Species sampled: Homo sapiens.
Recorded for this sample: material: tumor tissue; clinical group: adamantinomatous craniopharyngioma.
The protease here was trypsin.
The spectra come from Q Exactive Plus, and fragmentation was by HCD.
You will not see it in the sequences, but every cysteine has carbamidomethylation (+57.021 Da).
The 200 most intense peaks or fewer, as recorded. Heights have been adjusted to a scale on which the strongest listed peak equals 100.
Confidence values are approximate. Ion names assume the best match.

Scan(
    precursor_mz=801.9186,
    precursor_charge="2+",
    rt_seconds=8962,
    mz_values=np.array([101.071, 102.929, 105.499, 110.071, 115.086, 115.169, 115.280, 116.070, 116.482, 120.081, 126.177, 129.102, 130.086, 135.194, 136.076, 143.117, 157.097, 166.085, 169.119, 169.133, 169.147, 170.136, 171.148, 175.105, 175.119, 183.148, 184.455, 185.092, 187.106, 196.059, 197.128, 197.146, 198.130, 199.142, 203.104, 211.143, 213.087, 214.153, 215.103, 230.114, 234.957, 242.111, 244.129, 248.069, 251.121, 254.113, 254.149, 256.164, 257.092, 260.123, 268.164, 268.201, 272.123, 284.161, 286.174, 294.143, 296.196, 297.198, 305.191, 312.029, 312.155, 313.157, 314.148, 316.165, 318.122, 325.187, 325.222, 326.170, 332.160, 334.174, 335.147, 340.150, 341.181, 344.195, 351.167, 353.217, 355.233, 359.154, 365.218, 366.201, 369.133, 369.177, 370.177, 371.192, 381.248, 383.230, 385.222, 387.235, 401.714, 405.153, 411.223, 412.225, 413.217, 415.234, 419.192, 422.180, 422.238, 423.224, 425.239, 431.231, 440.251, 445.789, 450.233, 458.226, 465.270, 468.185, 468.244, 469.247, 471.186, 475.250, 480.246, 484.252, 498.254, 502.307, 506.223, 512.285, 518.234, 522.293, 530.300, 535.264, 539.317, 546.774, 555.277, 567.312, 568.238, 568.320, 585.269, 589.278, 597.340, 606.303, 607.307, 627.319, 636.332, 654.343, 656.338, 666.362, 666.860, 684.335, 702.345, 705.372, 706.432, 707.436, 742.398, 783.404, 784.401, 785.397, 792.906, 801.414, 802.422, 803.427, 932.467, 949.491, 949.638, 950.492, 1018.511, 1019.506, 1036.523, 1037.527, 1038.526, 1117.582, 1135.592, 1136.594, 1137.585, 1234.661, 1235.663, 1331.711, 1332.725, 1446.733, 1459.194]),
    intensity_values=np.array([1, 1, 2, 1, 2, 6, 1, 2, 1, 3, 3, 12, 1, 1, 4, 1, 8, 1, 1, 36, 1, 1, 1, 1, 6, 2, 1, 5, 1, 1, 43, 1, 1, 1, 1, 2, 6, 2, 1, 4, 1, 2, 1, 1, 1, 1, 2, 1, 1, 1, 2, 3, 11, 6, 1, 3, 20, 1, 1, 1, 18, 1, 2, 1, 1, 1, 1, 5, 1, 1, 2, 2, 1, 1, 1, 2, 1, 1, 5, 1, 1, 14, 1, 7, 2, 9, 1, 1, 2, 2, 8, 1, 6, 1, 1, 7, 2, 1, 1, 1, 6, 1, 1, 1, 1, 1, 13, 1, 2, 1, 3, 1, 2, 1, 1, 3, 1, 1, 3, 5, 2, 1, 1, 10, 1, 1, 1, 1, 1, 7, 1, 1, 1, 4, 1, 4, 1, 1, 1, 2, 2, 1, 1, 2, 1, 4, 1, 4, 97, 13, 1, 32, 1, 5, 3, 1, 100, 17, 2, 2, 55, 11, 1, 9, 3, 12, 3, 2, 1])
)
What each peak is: 1036.523 [y9+] | 1135.592 [y10+] | 197.128 [internal PV] | 169.133 [internal PV-CO] | 949.491 [y8+] | 296.196 [internal PVV] | 312.155 [internal VDP] | 1037.527 [y9+ M+1] | 369.177 [b4+] | 468.244 [b5+] | 1331.711 [y12+] | 129.102 [a2+] | 1136.594 [y10+ M+1] | 272.123 [b3+] | 567.312 [b6+] | 1234.661 [y11+] | 383.230 [internal PVVS] | 157.097 [b2+] | 411.223 [internal VDPV] | 422.180 [y3+] | 606.303 [y5+] | 213.087 [internal DP] | 440.251 [a5+] | 175.119 [y1+] | 535.264 [y4+] | 950.492 [y8+ M+1] | 185.092 [internal DP-CO] | 666.362 [y12++] | 785.397 [y7-NH3+] | 654.343 [b7+] | 530.300 [internal PVVSF] | 120.081 [imm(F)] | 1332.725 [y12+ M+1] | 1018.511 [y9-H2O+] | 1235.663 [y11+ M+1] | 1038.526 [y9+ M+2] | 401.714 [y7++] | 705.372 [y6+] | 268.164 [internal PVA] | 405.153 [y3-NH3+] | 539.317 [a6+] | 1446.733 [y13+] | 1117.582 [y10-H2O+] | 335.147 [y2+] | 314.148 [internal SFP-H2O] | 381.248 [internal PVAL] | 783.404 [b8-H2O+] | 415.234 [internal FPVA] | 475.250 [y8++] | 932.467 [y8-NH3+] | 316.165 [internal VSF-H2O] | 568.320 [b6+ M+1] | 450.233 [b5-H2O+] | 318.122 [y2-NH3+] | 1019.506 [y9-H2O+ M+1] | 431.231 [internal VSFP] | 171.148 [internal VV-CO] | 370.177 [b4+ M+1] | 607.307 [y5+ M+1] | 313.157 [internal VDP M+1] | 170.136 [internal PV-CO M+1] | 518.234 [y4-NH3+] | 297.198 [internal PVV M+1] | 351.167 [b4-H2O+] | 792.906 [prec-H2O++] | 469.247 [b5+ M+1] | 636.332 [b7-H2O+] | 666.860 [y12++ M+1] | 344.195 [internal FPV] | 784.401 [b8-H2O+ M+1] | 334.174 [internal VSF] | 589.278 [y5-NH3+] | 187.106 [internal VS] | 332.160 [internal SFP] | 254.113 [b3-H2O+] | 286.174 [internal VVS] | 215.103 [internal VD] | 412.225 [internal VDPV M+1] | 199.142 [internal VV] | 341.181 [a4+] | 198.130 [internal PV M+1] | 248.069 [internal SC] | 244.129 [a3+]
Best match: GVDPVVSFPVALSCR (prob. 99%)
Formula: C71H115N19O21S; Precursor mass error: -0.6 ppm; Intensity explained: 70%; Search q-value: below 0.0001; Organism: Homo sapiens; Neutral mass: 1601.823 Da; Order not shown by the fragments: G1-V2